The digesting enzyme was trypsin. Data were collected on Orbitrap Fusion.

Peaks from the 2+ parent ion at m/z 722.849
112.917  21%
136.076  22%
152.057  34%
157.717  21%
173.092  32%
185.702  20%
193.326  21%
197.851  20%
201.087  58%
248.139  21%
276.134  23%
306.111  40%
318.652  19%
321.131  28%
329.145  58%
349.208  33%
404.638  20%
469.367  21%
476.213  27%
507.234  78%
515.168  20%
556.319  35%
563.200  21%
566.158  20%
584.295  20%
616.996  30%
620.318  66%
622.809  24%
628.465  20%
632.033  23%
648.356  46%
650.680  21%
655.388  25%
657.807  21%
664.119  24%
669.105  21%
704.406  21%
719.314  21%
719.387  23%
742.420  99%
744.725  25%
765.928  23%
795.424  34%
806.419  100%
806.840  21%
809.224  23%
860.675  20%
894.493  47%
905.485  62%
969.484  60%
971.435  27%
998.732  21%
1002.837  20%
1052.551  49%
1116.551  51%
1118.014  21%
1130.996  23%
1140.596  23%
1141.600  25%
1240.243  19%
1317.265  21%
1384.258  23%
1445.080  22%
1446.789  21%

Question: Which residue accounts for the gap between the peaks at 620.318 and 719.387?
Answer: The separation is 99.069, consistent with valine (V) at residue mass 99.068.

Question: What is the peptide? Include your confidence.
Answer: AEQFYSVIANM(ox)R
P(correct): 99%

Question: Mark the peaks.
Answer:
136.076 → Y immonium
173.092 → a2
201.087 → b2
329.145 → b3
476.213 → b4
507.234 → y4
556.319 → y5-CH4SO
620.318 → y5
622.809 → y10++
655.388 → y6-CH4SO
719.387 → y6
742.420 → y7-CH4SO
806.419 → y7
905.485 → y8-CH4SO
969.484 → y8
1052.551 → y9-CH4SO
1116.551 → y9

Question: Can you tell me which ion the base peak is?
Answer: m/z 806.419 is labelled y7, which refers to the last 7 residues (SVIANMR), charge 1+.

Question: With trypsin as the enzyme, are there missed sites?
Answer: Zero.